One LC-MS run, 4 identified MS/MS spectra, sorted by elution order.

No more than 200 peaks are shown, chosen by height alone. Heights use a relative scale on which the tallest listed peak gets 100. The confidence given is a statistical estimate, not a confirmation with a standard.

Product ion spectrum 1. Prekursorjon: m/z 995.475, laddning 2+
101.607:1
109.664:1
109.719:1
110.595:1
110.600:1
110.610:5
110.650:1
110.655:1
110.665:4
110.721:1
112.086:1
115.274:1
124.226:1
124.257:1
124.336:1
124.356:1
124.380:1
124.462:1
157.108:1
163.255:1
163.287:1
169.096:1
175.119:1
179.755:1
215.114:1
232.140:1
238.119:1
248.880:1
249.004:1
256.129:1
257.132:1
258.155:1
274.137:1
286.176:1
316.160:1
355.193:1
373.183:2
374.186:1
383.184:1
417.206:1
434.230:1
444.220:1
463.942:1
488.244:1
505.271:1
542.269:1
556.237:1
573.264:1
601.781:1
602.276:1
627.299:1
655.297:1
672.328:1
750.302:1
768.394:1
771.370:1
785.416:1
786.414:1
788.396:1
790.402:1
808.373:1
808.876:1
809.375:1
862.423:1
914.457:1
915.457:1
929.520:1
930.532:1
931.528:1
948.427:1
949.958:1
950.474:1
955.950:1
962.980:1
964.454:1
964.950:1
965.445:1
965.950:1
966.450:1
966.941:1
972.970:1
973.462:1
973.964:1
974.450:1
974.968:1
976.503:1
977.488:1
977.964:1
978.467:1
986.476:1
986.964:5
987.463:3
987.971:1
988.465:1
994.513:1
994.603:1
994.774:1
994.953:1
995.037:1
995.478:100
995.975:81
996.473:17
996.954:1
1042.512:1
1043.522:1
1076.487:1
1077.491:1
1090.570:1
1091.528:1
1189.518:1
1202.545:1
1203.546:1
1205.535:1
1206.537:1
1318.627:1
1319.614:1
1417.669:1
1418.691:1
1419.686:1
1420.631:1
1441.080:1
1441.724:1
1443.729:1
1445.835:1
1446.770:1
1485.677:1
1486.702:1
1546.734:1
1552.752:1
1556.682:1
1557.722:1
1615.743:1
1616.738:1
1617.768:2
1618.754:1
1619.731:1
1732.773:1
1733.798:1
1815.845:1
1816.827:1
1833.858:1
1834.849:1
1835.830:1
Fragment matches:
995.478 → prec++
995.975 → prec++ isotope
996.473 → prec++ 2nd isotope
986.964 → prec-NH3++
987.463 → prec-NH3++ isotope
373.183 → b3
1617.768 → y14
986.476 → prec-H2O++
914.457 → b8
1076.487 → y9
987.971 → prec-NH3++ 2nd isotope
573.264 → b5
1202.545 → b10
788.396 → y7
1417.669 → y12
175.119 → y1
785.416 → b7
1203.546 → b10 isotope
1042.512 → b9
1833.858 → y16
915.457 → b8 isotope
1077.491 → y9 isotope
1205.535 → y10
157.108 → y1-H2O
1318.627 → y11
256.129 → int. ATT-H2O
948.427 → y8
1834.849 → y16 isotope
672.328 → b6
316.160 → y3-NH3
1732.773 → y15
988.465 → prec-NH3++ 3rd isotope
771.370 → y7-NH3
374.186 → b3 isotope
1815.845 → b16
258.155 → b2
444.220 → b4
1206.537 → y10 isotope
505.271 → y5
232.140 → y2
1485.677 → b12
556.237 → b5-NH3
1546.734 → y13
417.206 → y4-NH3
1043.522 → b9 isotope
488.244 → y5-NH3
601.781 → b10++
786.414 → b7 isotope
112.086 → imm. R-NH3
215.114 → y2-NH3
768.394 → b7-NH3
655.297 → b6-NH3
434.230 → y4
274.137 → int. ATT
Rank 1: RTDAEVIEQC(cam)PWATTGR [high, 99%]
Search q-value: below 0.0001 | Neutral mass: 1988.935 Da

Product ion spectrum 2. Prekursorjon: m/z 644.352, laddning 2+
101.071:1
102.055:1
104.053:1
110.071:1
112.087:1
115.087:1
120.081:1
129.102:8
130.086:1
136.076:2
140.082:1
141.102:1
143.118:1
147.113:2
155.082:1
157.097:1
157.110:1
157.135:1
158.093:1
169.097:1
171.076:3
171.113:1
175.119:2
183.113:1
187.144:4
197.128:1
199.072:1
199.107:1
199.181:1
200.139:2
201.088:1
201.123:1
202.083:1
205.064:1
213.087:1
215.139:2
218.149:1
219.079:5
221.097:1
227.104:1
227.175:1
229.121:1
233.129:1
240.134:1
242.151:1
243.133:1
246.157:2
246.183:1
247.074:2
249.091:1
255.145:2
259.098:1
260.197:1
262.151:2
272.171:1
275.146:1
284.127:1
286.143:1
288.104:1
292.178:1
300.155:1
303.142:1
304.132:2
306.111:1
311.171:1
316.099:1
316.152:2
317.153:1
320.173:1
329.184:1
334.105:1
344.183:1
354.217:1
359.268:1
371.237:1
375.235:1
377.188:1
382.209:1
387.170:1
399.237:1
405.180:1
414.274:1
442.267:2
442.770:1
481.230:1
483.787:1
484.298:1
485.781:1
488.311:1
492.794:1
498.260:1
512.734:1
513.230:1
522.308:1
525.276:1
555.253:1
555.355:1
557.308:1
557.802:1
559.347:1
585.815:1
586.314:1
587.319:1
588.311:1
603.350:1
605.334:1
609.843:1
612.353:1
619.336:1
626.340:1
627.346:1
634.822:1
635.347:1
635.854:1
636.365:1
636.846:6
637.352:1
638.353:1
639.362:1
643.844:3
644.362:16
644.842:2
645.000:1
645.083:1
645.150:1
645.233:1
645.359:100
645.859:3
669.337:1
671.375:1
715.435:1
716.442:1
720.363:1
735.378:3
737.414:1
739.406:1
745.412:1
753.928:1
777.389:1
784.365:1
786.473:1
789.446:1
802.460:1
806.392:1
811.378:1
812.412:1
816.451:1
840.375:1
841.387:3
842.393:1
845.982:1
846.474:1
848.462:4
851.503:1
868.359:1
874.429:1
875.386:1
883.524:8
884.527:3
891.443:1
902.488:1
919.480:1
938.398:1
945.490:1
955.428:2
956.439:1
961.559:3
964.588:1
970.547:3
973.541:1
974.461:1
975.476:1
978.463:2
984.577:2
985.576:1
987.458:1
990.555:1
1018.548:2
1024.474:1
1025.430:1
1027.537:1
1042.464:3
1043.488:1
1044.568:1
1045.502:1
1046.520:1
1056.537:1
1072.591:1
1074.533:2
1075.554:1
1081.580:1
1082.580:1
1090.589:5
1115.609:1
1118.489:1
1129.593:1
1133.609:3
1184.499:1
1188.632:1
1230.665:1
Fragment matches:
129.102 → a2
883.524 → y9
884.527 → y9 isotope
984.577 → y10
147.113 → y1
442.267 → y9++
304.132 → b3
102.055 → imm. E
635.347 → prec-H2O++
715.435 → y7
405.180 → b4
130.086 → y1-NH3
786.473 → y8
585.815 → y12-H2O++
104.053 → imm. M
306.111 → int. GM(ox)T
483.787 → y10-H2O++
985.576 → y10 isotope
557.308 → y11-H2O++
300.155 → int. VAE
559.347 → y5
635.854 → prec-H2O++ isotope
586.314 → y12-H2O++ isotope
387.170 → b4-H2O
157.097 → b2
240.134 → b3-CH4SO
1188.632 → y12
246.183 → y2
492.794 → y10++
288.104 → int. GM(ox)T-H2O
488.311 → y4
612.353 → prec-CH4SO++
716.442 → y7 isotope
442.770 → y9++ isotope
377.188 → a4
359.268 → y3
Rank 1: VGM(ox)TPAGVAELVK [high, 99%]
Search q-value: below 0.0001 | Neutral mass: 1286.689 Da
Probably mixed in: DMSNGDM(ox)FLSR (2+, m/z 644.77): y1 175.119, b2 247.074, y2 262.151, b3 334.105, y3 375.235, y5 669.337, y6 784.365, y7 841.387, y8 955.428, y9 1042.464

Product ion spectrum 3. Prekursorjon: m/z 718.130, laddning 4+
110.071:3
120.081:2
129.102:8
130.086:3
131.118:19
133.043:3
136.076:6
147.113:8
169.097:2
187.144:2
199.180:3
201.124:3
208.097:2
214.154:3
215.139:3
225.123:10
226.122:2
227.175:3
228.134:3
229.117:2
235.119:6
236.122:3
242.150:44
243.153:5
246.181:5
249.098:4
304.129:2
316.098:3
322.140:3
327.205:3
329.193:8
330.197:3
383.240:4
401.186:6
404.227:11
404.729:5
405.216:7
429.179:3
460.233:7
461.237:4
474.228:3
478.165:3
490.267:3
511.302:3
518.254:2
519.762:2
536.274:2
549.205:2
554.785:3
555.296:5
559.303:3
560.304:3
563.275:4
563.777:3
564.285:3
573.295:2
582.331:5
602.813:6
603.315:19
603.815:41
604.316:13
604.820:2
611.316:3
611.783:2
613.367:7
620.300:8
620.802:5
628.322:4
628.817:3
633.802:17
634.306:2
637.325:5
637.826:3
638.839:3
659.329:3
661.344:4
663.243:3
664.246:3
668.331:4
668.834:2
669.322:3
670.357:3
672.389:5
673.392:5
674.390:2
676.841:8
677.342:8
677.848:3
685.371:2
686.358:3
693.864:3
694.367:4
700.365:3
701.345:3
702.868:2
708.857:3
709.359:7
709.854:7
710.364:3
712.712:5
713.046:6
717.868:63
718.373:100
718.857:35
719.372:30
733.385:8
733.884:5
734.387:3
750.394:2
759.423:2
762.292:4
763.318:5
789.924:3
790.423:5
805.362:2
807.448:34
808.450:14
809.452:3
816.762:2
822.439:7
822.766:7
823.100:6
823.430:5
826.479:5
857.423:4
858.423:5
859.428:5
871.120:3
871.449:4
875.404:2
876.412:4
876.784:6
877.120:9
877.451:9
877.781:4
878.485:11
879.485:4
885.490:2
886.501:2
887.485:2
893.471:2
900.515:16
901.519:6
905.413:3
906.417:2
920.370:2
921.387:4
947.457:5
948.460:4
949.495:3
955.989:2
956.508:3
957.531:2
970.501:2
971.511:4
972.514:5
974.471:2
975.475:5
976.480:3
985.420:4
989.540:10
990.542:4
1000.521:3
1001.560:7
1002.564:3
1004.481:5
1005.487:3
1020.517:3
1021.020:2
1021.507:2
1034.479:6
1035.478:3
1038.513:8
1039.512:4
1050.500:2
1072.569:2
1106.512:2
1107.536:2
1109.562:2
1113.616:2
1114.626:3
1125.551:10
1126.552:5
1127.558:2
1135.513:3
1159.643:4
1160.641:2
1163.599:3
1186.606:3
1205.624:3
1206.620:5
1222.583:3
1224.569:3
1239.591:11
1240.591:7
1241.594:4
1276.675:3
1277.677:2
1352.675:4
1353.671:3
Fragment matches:
242.150 → b2
807.448 → y7
603.315 → b5
808.450 → y7 isotope
604.316 → b5 isotope
1239.591 → y11
404.227 → y7++
878.485 → y8
225.123 → b2-NH3
1125.551 → y10
877.120 → y24+++ isotope
877.451 → y24+++ 2nd isotope
620.300 → y11++
147.113 → y1
733.385 → y13++
129.102 → y1-H2O
1038.513 → y9
676.841 → y12++
677.342 → y12++ isotope
405.216 → b3
822.439 → y23+++
1240.591 → y11 isotope
876.784 → y24+++
136.076 → imm. Y
243.153 → b2 isotope
637.325 → b12-H2O++
582.331 → y5
733.884 → y13++ isotope
620.802 → y11++ isotope
1126.552 → y10 isotope
404.729 → y7++ isotope
790.423 → y7-NH3
246.181 → y2
1039.512 → y9 isotope
1352.675 → y12
877.781 → y24+++ 3rd isotope
563.275 → y10++
879.485 → y8 isotope
1241.594 → y11 2nd isotope
694.367 → b13-H2O++ isotope
383.240 → y3
661.344 → int. PQAQHV
668.331 → y12-NH3++
734.387 → y13++ 2nd isotope
215.139 → int. TL
133.043 → imm. C(cam)
1353.671 → y12 isotope
228.134 → int. LN
490.267 → int. YPTK
201.124 → int. VE-CO
809.452 → y7 2nd isotope
789.924 → y14++
637.826 → b12-H2O++ isotope
1020.517 → y19++
130.086 → y1-NH3
227.175 → int. LL
563.777 → y10++ isotope
214.154 → a2
677.848 → y12++ 2nd isotope
693.864 → b13-H2O++
511.302 → y4
199.180 → int. LL-CO
110.071 → imm. H
327.205 → int. PTK
1127.558 → y10 2nd isotope
229.117 → int. VE
702.868 → b13++
187.144 → int. TL-CO
611.783 → y11-NH3++
668.834 → y12-NH3++ isotope
169.097 → int. AP
955.989 → y18++
519.762 → y9++
1107.536 → y10-H2O
1021.020 → y19++ isotope
Rank 1: LQYPTKVEGSSTLLLNSC(cam)APQAQHVK [high, 99%]
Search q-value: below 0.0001 | Neutral mass: 2868.491 Da
Probably mixed in: VYNDRDAAVISPEDNLTMK (3+, m/z 717.69): b8 905.413, y8 947.457, b9 1004.481, y9 1034.479

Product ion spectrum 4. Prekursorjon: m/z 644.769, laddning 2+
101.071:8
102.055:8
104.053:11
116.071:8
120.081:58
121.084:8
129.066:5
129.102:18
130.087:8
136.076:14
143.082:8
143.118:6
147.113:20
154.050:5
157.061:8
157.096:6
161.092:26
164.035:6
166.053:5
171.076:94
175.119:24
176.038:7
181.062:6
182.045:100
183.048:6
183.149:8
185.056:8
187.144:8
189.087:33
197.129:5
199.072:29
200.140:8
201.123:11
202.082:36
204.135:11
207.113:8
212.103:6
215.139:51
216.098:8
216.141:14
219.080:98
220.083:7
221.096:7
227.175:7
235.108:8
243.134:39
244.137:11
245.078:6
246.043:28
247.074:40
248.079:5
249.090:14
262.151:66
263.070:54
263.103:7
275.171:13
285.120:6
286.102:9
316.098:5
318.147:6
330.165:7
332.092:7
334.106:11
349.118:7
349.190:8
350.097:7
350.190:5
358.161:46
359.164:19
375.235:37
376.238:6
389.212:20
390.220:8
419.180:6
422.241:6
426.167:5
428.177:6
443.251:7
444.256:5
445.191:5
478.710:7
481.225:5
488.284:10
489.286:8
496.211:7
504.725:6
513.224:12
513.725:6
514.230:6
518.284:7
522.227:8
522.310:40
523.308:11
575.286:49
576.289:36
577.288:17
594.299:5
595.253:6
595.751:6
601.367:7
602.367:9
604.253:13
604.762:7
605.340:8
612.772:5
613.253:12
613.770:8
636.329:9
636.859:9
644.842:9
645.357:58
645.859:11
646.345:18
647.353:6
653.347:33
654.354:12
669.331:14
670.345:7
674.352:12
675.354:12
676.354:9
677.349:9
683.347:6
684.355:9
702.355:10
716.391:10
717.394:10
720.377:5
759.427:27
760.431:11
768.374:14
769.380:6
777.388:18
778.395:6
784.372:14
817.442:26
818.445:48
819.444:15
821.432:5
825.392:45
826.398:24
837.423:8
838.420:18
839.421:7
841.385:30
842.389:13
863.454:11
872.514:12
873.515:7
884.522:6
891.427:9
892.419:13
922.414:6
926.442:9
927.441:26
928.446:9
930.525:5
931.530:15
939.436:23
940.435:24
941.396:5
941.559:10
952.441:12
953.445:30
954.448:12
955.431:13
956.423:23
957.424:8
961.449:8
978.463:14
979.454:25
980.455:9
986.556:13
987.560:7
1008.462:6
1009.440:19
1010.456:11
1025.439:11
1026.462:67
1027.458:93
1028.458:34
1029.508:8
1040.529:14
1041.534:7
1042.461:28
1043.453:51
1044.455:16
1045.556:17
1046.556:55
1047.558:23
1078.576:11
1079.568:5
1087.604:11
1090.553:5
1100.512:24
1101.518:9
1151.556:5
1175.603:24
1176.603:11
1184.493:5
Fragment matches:
1026.462 → y9
262.151 → y2
120.081 → imm. F
263.070 → b2
825.392 → y7
522.310 → y4
375.235 → y3
653.347 → y5
199.072 → b2-CH4SO
940.435 → y8 isotope
175.119 → y1
826.398 → y7 isotope
939.436 → y8
1009.440 → y9-NH3
768.374 → y6
654.354 → y5 isotope
104.053 → imm. M
286.102 → b3-CH4SO
121.084 → imm. F isotope
349.118 → int. M(ox)SN
332.092 → b3-H2O
376.238 → y3 isotope
922.414 → y8-NH3
1008.462 → y9-H2O
769.380 → y6 isotope
612.772 → prec-CH4SO++
Rank 1: DM(ox)SNGDMFLSR [fairly high, 95%]
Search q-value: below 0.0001 | Neutral mass: 1287.523 Da
Probably mixed in: IEDITDIVNQK (2+, m/z 644.34): y1 147.113, b2 243.134, y2 275.171, b3 358.161, y3 389.212, y4 488.284, y5 601.367, y6 716.391, y7 817.442, y8 930.525, y9 1045.556

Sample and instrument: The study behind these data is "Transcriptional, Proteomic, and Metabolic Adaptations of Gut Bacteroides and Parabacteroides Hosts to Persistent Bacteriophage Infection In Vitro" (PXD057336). Proteolytic enzyme: trypsin. Acquisition: HCD on Orbitrap Exploris 480.